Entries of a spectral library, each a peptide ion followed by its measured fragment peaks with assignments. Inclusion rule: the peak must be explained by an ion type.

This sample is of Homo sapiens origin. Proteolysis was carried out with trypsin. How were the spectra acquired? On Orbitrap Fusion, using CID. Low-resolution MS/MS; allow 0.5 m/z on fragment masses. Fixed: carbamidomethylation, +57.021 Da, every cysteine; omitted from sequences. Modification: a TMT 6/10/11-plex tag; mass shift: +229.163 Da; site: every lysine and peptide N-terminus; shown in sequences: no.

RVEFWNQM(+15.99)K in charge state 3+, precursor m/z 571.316
- 531.4 | 2 "b6(2+)"
- 550.1 | 100 "y6(2+)"
- 595.4 | 3 "b7(2+)"
Estimated probability: 95%

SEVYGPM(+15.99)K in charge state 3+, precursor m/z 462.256
- 310.8 | 87 "y3(2+)"
- 339.3 | 100 "y4(2+)"
- 354.8 | 3 "b4(2+)"
- 376.2 | 7 "y1"
- 377.3 | 2 "y1 13C"
- 420.9 | 19 "y5(2+)"
- 431.9 | 6 "b6(2+)"
- 456.3 | 12 "prec-H2O(3+)"
- 523.3 | 4 "y2"
- 545.5 | 13 "b3"
- 620.4 | 5 "y3"
- 677.3 | 2 "y4"
- 708.3 | 40 "b4"
- 709.4 | 6 "b4 13C"
- 765.2 | 25 "b5"
- 766.4 | 6 "b5 13C"
Estimated probability: 99%

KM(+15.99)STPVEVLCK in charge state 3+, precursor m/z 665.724
- 376.6 | 34 "y1"
- 536.6 | 83 "y2"
- 560.3 | 32 "b6(2+)"
- 624.8 | 93 "b7(2+)"
- 649.7 | 100 "y3"
- 674.2 | 64 "b8(2+)"
- 730.8 | 67 "b9(2+)"
- 810.8 | 19 "b10(2+)"
Estimated probability: 99%

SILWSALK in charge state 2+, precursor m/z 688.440
- 317.3 | 22 "b1"
- 376.3 | 78 "y1"
- 430.3 | 43 "b2"
- 472.3 | 25 "y2-NH3"
- 489.3 | 44 "y2"
- 490.4 | 17 "y2 13C"
- 543.4 | 89 "b3"
- 560.2 | 37 "y3"
- 647.4 | 80 "y4"
- 679.5 | 100 "prec-H2O(2+)"
- 729.3 | 44 "b4"
- 816.3 | 40 "b5"
- 833.3 | 84 "y5"
- 887.3 | 28 "b6"
- 946.3 | 60 "y6"
Estimated probability: 99%

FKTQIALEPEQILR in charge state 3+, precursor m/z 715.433
- 482.5 | 39 "b4(2+)"
- 529.3 | 7 "y4"
- 539.0 | 34 "b5(2+)"
- 574.4 | 53 "b6(2+)"
- 631.2 | 51 "b7(2+)"
- 658.6 | 19 "y5"
- 695.4 | 100 "b8(2+)"
- 706.1 | 25 "y12(2+)"
- 755.3 | 38 "y6"
- 756.4 | 7 "y6 13C"
- 1068.5 | 17 "y9"
Estimated probability: 99%